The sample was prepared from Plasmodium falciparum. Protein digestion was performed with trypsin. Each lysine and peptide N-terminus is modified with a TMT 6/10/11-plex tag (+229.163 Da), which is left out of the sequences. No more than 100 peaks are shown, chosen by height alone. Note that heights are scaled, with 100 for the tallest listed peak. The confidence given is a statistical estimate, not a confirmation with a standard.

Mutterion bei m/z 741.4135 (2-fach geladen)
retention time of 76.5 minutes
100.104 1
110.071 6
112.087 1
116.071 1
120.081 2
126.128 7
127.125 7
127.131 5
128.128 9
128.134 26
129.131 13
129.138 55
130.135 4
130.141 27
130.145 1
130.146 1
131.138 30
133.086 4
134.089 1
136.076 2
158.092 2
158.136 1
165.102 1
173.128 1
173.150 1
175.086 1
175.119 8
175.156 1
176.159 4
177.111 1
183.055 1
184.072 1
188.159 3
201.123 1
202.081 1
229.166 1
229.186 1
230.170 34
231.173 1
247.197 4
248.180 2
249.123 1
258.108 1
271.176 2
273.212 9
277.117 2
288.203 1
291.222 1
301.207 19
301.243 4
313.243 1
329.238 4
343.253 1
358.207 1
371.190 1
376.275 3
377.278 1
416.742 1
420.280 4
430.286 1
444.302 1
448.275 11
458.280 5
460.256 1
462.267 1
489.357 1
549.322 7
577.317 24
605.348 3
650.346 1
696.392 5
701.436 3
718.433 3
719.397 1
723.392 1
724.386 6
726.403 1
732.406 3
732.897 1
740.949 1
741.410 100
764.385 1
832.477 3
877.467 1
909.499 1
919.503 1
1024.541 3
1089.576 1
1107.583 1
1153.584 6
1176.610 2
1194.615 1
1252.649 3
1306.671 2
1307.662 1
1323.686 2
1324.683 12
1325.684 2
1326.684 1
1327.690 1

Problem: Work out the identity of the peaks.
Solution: 175.119 -> y1 | 288.203 -> y2 | 462.267 -> y4 | 650.346 -> y6 | 764.385 -> y7 | 877.467 -> y8 | 1024.541 -> y9 | 1153.584 -> y10 | 329.238 -> b1 | 458.280 -> b2 | 605.348 -> b3 | 718.433 -> b4 | 832.477 -> b5 | 919.503 -> b6 | 1107.583 -> b8 | 1194.615 -> b9 | 158.092 -> y1-NH3 | 271.176 -> y2-NH3 | 358.207 -> y3-NH3 | 1089.576 -> b8-H2O | 1176.610 -> b9-H2O | 301.243 -> a1 | 430.286 -> a2 | 732.406 -> precursor-H2O 2+ | 732.897 -> precursor-NH3 2+ | 741.410 -> precursor 2+ | 112.087 -> imm(R-NH3) | 120.081 -> imm(F) | 230.170 -> tag ion | 126.128 -> tag reporter | 127.125 -> tag reporter | 127.131 -> tag reporter | 128.128 -> tag reporter | 128.134 -> tag reporter | 129.131 -> tag reporter | 129.138 -> tag reporter | 130.135 -> tag reporter | 130.141 -> tag reporter | 130.145 -> tag reporter | 130.146 -> tag reporter | 131.138 -> tag reporter | 231.173 -> tag ion iso1

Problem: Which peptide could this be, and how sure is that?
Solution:
* VQ(deam)FLNSTSSIR, 0.99

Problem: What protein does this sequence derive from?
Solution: Rhoptry neck protein 2 (ron2, B9A597), residues 589 to 599.

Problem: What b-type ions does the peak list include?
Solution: b1, b2, b3, b4, b5, b6, b8 and b9.

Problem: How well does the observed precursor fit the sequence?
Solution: With a calculated m/z of 741.4117, the error comes to +2.4 ppm.